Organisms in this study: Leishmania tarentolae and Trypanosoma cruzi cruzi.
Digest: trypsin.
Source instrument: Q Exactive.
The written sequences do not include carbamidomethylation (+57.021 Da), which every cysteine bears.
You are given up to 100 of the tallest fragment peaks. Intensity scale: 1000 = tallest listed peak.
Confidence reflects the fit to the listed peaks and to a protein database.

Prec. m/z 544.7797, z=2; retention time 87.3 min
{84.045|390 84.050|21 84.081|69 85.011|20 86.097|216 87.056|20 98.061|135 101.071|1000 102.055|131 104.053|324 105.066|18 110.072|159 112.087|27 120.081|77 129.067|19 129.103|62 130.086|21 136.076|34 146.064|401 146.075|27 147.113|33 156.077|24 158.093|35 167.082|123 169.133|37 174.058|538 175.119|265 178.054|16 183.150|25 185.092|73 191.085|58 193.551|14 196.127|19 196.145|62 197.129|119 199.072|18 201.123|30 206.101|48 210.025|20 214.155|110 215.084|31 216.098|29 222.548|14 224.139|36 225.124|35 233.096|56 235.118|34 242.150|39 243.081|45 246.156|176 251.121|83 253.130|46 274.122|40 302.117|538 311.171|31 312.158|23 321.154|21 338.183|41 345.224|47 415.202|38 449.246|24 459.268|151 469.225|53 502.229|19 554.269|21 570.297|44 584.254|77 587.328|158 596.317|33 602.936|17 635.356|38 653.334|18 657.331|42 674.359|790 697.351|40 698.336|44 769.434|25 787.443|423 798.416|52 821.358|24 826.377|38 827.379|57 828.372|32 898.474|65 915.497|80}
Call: [Acetyl]-MQLSQNVAR
Estimated confidence: very high, 99%
PTMs: acetylation on the N-terminus
Precursor error: +0.4 ppm
Bond coverage: 8 of 8
From protein: Pentacotripeptide-repeat region of PRORP domain-containing protein (LtaPh_2904451, A0A640KL19)
Location: 1-9
Organism: Leishmania tarentolae
Order taken from the database: none
Peaks accounted for:
  84.045 Imm-Q-17
  86.097 Imm-L/I
  87.056 Imm-N
  101.071 Imm-Q
  104.053 Imm-M
  112.087 Imm-R-17
  146.064 a1
  158.093 y1-17
  174.058 b1
  175.119 y1
  201.123 internal-LS
  214.155 internal-QL-28
  216.098 internal-SQ
  242.150 internal-QL
  246.156 y2
  274.122 a2
  302.117 b2
  345.224 y3
  415.202 b3
  449.246 y8-18^2
  459.268 y4
  502.229 b4
  570.297 y5-17
  587.328 y5
  657.331 y6-17
  674.359 y6
  769.434 y7-18
  787.443 y7
  826.377 b7-17
  898.474 y8-17
  915.497 y8